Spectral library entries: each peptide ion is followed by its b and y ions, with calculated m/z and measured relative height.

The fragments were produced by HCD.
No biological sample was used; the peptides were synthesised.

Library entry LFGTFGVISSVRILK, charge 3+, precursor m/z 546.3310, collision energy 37
147.113 : 11 (y1)
260.197 : 5 (y2)
261.160 : 16 (b2)
318.181 : 5 (b3)
373.281 : 1 (y3)
401.761 : 2 (y7(2+))
458.303 : 7 (y8(2+))
529.382 : 6 (y4)
536.348 : 10 (y10(2+))
609.882 : 8 (y11(2+))
628.450 : 8 (y5)
660.406 : 5 (y12(2+))
688.917 : 10 (y13(2+))
715.482 : 23 (y6)
762.451 : 5 (y14(2+))
802.515 : 92 (y7)
915.599 : 100 (y8)
1014.667 : 16 (y9)
1071.688 : 38 (y10)
1218.757 : 7 (y11)

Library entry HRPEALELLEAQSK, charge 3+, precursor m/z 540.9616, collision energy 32
147.113 : 5 (y1)
234.145 : 16 (y2)
260.635 : 7 (b4(2+))
294.167 : 11 (b2)
296.154 : 20 (b5(2+))
338.187 : 5 (y6(2+))
352.696 : 31 (b6(2+))
362.203 : 7 (y3)
394.729 : 2 (y7(2+))
417.217 : 100 (b7(2+))
433.241 : 32 (y4)
473.759 : 47 (b8(2+))
520.263 : 8 (b4)
530.301 : 9 (b9(2+))
562.283 : 60 (y5)
591.300 : 42 (b5)
594.822 : 11 (b10(2+))
630.341 : 3 (b11(2+))
664.359 : 1 (y12(2+))
675.367 : 58 (y6)
694.370 : 1 (b12(2+))
704.384 : 27 (b6)
742.409 : 2 (y13(2+))
788.451 : 29 (y7)
833.426 : 57 (b7)
917.494 : 15 (y8)
946.510 : 19 (b8)
1030.578 : 1 (y9)
1059.595 : 2 (b9)

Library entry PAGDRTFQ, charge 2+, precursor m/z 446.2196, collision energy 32
147.076 : 26 (y1)
169.097 : 10 (b2)
226.119 : 2 (b3)
294.145 : 3 (y2)
341.146 : 1 (b4)
551.294 : 10 (y4)
598.294 : 2 (b6)
666.321 : 7 (y5)
723.342 : 62 (y6)
794.379 : 100 (y7)

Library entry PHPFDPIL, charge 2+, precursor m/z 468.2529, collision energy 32
132.102 : 35 (y1)
235.119 : 53 (b2)
245.186 : 3 (y2)
297.637 : 22 (b5(2+))
332.172 : 3 (b3)
342.239 : 4 (y3)
346.164 : 8 (b6(2+))
479.240 : 7 (b4)
594.267 : 100 (b5)
691.320 : 34 (b6)
804.404 : 11 (b7)

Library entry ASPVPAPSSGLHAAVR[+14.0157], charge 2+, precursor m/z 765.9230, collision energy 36
189.135 : 8 (y1)
256.129 : 15 (b3)
412.741 : 8 (y8(2+))
430.277 : 7 (y4)
456.257 : 10 (y9(2+))
504.783 : 84 (y10(2+))
540.301 : 10 (y11(2+))
567.336 : 14 (y5)
588.828 : 18 (y12(2+))
737.442 : 9 (y7)
824.474 : 8 (y8)
911.506 : 10 (y9)
1008.559 : 49 (y10)
1079.596 : 9 (y11)
1176.648 : 100 (y12)

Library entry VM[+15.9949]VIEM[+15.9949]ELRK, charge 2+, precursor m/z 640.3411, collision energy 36
147.113 : 4 (y1)
247.111 : 100 (b2)
303.214 : 8 (y2)
346.180 : 34 (b3)
411.213 : 1 (y6(2+))
416.298 : 16 (y3)
459.264 : 2 (b4)
467.755 : 7 (y7(2+))
517.289 : 8 (y8(2+))
545.341 : 7 (y4)
588.306 : 1 (b5)
590.807 : 6 (y9(2+))
692.376 : 15 (y5)
821.419 : 41 (y6)
934.503 : 48 (y7)
1033.571 : 45 (y8)

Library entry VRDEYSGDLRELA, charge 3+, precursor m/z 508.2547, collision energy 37
203.139 : 4 (y2)
250.627 : 3 (b4(2+))
256.177 : 7 (b2)
371.204 : 18 (b3)
375.674 : 4 (b6(2+))
488.283 : 21 (y4)
500.246 : 100 (b4)
518.241 : 2 (b9(2+))
596.291 : 30 (b10(2+))
601.367 : 78 (y5)
660.813 : 25 (b11(2+))
663.310 : 40 (b5)
716.394 : 21 (y6)
750.342 : 5 (b6)
773.415 : 36 (y7)
807.363 : 3 (b7)
860.447 : 18 (y8)
922.390 : 23 (b8)
1035.474 : 1 (b9)

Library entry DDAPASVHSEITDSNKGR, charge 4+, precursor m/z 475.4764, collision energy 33
175.119 : 5 (y1)
226.117 : 2 (y6(3+))
231.061 : 100 (b2)
232.140 : 12 (y2)
281.159 : 24 (y5(2+))
302.098 : 11 (b3)
338.672 : 6 (y6(2+))
360.235 : 10 (y3)
389.196 : 13 (y7(2+))
415.206 : 16 (y11(3+))
445.738 : 9 (y8(2+))
448.229 : 2 (y12(3+))
474.278 : 11 (y4)
477.239 : 8 (y13(3+))
500.918 : 19 (y14(3+))
510.259 : 6 (y9(2+))
533.269 : 54 (y15(3+))
553.775 : 21 (y10(2+))
561.310 : 36 (y5)
622.305 : 59 (y11(2+))
671.839 : 7 (y12(2+))
676.337 : 32 (y6)
715.355 : 22 (y13(2+))
750.874 : 34 (y14(2+))
777.385 : 51 (y7)
799.400 : 7 (y15(2+))
890.469 : 18 (y8)
1019.512 : 10 (y9)
1106.544 : 25 (y10)
1243.603 : 2 (y11)

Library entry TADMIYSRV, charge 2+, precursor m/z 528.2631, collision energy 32
173.092 : 38 (b2)
274.187 : 2 (y2)
288.119 : 69 (b3)
319.187 : 1 (y5(2+))
361.219 : 13 (y3)
419.159 : 9 (b4)
524.283 : 84 (y4)
532.244 : 2 (b5)
637.367 : 55 (y5)
768.407 : 44 (y6)
883.434 : 100 (y7)
954.471 : 12 (y8)

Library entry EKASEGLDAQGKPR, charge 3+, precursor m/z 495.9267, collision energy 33
175.119 : 6 (y1)
229.148 : 5 (y4(2+))
258.145 : 7 (b2)
272.172 : 53 (y2)
328.696 : 36 (y6(2+))
329.182 : 16 (b3)
386.209 : 18 (y7(2+))
400.267 : 9 (y3)
415.698 : 2 (b8(2+))
416.214 : 3 (b4)
442.751 : 7 (y8(2+))
457.288 : 100 (y4)
471.262 : 46 (y9(2+))
535.783 : 27 (y10(2+))
545.257 : 3 (b5)
579.299 : 63 (y11(2+))
585.347 : 44 (y5)
602.278 : 4 (b6)
614.818 : 84 (y12(2+))
656.384 : 37 (y6)
678.865 : 3 (y13(2+))
715.362 : 3 (b7)
771.411 : 50 (y7)
830.389 : 11 (b8)
884.495 : 5 (y8)
901.426 : 3 (b9)
941.516 : 20 (y9)
1070.559 : 4 (y10)
1157.591 : 1 (y11)

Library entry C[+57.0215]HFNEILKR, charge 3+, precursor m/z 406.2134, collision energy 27
175.119 : 21 (y1)
208.653 : 7 (y3(2+))
265.195 : 11 (y4(2+))
298.097 : 25 (b2)
303.214 : 27 (y2)
329.716 : 2 (y5(2+))
344.629 : 7 (b5(2+))
386.737 : 7 (y6(2+))
416.298 : 100 (y3)
445.165 : 9 (b3)
460.272 : 30 (y7(2+))
528.801 : 15 (y8(2+))
529.382 : 18 (y4)
559.208 : 14 (b4)
658.425 : 7 (y5)
688.251 : 37 (b5)
772.468 : 4 (y6)
801.335 : 4 (b6)
919.536 : 2 (y7)